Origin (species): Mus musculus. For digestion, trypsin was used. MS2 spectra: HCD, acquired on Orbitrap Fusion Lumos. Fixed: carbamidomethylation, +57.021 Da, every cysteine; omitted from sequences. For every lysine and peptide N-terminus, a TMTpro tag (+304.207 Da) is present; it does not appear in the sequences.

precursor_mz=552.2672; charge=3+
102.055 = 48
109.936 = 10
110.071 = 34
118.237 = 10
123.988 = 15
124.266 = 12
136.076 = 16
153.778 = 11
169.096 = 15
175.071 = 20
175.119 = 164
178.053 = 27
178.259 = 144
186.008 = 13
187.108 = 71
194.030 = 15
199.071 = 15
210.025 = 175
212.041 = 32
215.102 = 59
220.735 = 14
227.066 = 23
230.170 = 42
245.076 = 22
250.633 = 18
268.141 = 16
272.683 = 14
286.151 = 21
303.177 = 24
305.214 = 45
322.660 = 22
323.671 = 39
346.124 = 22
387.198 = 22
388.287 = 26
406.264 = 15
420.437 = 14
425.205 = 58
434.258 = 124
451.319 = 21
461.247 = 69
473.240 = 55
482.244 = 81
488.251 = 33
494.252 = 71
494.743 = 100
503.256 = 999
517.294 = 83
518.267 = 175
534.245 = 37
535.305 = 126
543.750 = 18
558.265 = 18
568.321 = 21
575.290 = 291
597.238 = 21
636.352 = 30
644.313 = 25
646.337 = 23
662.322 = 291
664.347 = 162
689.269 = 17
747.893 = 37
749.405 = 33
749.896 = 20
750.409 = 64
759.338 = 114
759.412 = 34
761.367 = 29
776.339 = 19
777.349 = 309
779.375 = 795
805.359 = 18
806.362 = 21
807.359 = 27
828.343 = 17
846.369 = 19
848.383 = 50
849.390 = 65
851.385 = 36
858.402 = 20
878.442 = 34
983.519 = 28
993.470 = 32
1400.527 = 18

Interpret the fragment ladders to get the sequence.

Precursor at m/z 552.2672 and 3+, hence neutral mass 1653.780 Da.

Reading from the C-terminal end, the y series starts at water plus a proton (19.018):
y1 175.119: +156.101 = R
y2 303.177: +128.058 = Q
y4 461.247: +158.070 = a mass that would fit A + S, or G + T
y5 518.267: +57.020 = G
y6 575.290: +57.023 = G
y7 662.322: +87.032 = S
y8 777.349: +115.027 = D
MH+ - last y ion: 877.44 = residues left unassigned

Stepping through the b ions from the N-terminus, beginning from a proton (1.007):
b1 434.258: +433.251 = E with the terminal +304.21
b2 535.305: +101.047 = T
b3 664.347: +129.042 = E
b4 779.375: +115.028 = D
b5 878.442: +99.067 = V
b6 993.470: +115.028 = D

Putting the steps together: ETEDVDSGG<158.070>QR. This is not a full sequence.

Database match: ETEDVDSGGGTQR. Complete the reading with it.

GT accounts for the 158.070 gap (calc. 158.069).
Whole peptide: calculated 1653.777 Da, measured 1653.780.

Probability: 99%
Matched peaks:
175.119: y1
303.177: y2
461.247: y4
518.267: y5
575.290: y6
662.322: y7
777.349: y8
434.258: b1
535.305: b2
664.347: b3
779.375: b4
878.442: b5
993.470: b6
286.151: y2-17
387.198: y3-17
250.633: y5-18(2+)
558.265: y6-17
644.313: y7-18
322.660: y7-18(2+)
759.338: y8-18
858.402: y9-18
517.294: b2-18
646.337: b3-18
761.367: b4-18
406.264: a1
636.352: a3
187.108: int(DV-28)
215.102: int(DV)
227.066: int(ED-18)
245.076: int(ED)
346.124: int(TED)
102.055: imm(E)
305.214: tag ion